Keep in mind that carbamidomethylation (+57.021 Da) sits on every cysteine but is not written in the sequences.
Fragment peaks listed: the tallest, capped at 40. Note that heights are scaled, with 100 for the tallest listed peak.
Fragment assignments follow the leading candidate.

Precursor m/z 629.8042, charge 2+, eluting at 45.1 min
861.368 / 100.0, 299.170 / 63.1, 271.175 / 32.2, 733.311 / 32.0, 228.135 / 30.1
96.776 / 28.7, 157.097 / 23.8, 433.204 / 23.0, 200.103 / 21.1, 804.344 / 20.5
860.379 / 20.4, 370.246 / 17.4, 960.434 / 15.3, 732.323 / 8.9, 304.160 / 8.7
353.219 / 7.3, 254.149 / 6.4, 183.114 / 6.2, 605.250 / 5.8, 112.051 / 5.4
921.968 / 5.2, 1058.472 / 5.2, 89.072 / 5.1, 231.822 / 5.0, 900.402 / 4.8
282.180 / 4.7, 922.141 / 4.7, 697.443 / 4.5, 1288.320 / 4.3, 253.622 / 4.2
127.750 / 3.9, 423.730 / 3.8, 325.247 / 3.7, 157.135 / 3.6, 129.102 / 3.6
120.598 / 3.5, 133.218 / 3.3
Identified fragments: a(2) 129.102, b(2) 157.097, internal GAA 200.103, b(3) 228.135, a(4) 271.175, b(4) 299.170, y(2) 304.160, y(3) 433.204, y(5) 605.250, y(7) 733.311, y(8) 804.344, y(9) 861.368, y(10) 960.434
First choice: VGAAVGAGAGN[Deamidated]EER
Confidence: confident, 98%
Modified residues: deamidation on N11 | Monoisotopic mass: 1257.5949 Da | Mass error: -0.9 ppm | Explained intensity: 69% | Cleavages seen: 9 of 13 | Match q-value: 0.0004 | Organism: Escherichia coli | Neutral mass: 1257.594 Da | Stretches of unproven order: V1-G2, G8-A9, G10-N11, E13-R14

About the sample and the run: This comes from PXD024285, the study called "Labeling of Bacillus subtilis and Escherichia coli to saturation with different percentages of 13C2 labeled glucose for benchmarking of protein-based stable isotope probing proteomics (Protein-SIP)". The study's record names Escherichia coli and Bacillus subtilis subsp. subtilis 6051-HGW. Recorded for this sample: strain: K12; material: cells; medium: M9 minimal medium with glucose; treatment: glucose-2-13C labeling; dose: 0% 13C2 glucose (natural abundance). Cleavage enzyme: trypsin. Recorded with HCD fragmentation (instrument: Q Exactive Plus).